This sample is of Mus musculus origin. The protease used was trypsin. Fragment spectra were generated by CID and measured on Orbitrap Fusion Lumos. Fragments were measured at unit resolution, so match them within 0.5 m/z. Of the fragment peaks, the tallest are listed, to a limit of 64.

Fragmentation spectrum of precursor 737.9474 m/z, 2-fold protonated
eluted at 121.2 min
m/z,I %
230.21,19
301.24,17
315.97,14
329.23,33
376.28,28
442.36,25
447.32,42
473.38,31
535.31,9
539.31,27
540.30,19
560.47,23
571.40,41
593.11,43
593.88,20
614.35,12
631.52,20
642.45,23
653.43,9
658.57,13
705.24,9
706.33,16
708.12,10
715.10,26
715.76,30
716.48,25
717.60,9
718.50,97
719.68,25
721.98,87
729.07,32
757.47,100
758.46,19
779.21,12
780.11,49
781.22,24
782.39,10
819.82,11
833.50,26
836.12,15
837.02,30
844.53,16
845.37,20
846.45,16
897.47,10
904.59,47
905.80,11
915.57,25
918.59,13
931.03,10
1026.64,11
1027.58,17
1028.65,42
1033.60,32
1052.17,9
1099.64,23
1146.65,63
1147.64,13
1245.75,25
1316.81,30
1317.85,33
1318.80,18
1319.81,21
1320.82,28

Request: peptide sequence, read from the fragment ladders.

With a charge of 2+, the precursor at m/z 737.9474 amounts to 1473.880 Da as a neutral molecule.

Stepping through the y ions from the C-terminus, beginning from water plus a proton (19.018):
y1 376.28: +357.26 = K(+229.16)
y2 447.32: +71.04 = A
y3 560.47: +113.15 = L/I
y4 631.52: +71.05 = A
y5 718.50: +86.98 = S
y6 833.50: +115.00 = D
y7 904.59: +71.09 = A
y8 1033.60: +129.01 = E
y9 1146.65: +113.05 = L/I
From the last y ion to the whole peptide (MH+): 328.24 = V with the terminal +229.16

b series, reading in from the N-terminus, initial value a proton (1.007):
b1 329.23: +328.22 = V with the terminal +229.16
b2 442.36: +113.13 = L/I
b3 571.40: +129.04 = E
b4 642.45: +71.05 = A
b5 757.47: +115.02 = D
b6 844.53: +87.06 = S
b7 915.57: +71.04 = A
b8 1028.65: +113.08 = L/I
b9 1099.64: +70.99 = A
Final b -> MH+ less water: 357.24 = K(+229.16)

Match: (+229.16)-VLEADSAIAK(+229.16), calculated mass 1473.881 Da. These steps cannot tell L from I.

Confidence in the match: firm
Peaks accounted for: 301.24 is a1 | 329.23 is b1 | 376.28 is y1 | 442.36 is b2 | 447.32 is y2 | 560.47 is y3 | 571.40 is b3 | 614.35 is a4 or y4-NH3 | 631.52 is y4 | 642.45 is b4 | 718.50 is y5 | 719.68 is y5 iso1 | 729.07 is precursor-H2O 2+ | 757.47 is b5 | 758.46 is b5 iso1 | 833.50 is y6 | 844.53 is b6 | 897.47 is b7-H2O | 904.59 is y7 | 915.57 is b7 | 1028.65 is b8 | 1033.60 is y8 | 1099.64 is b9 | 1146.65 is y9 | 1147.64 is y9 iso1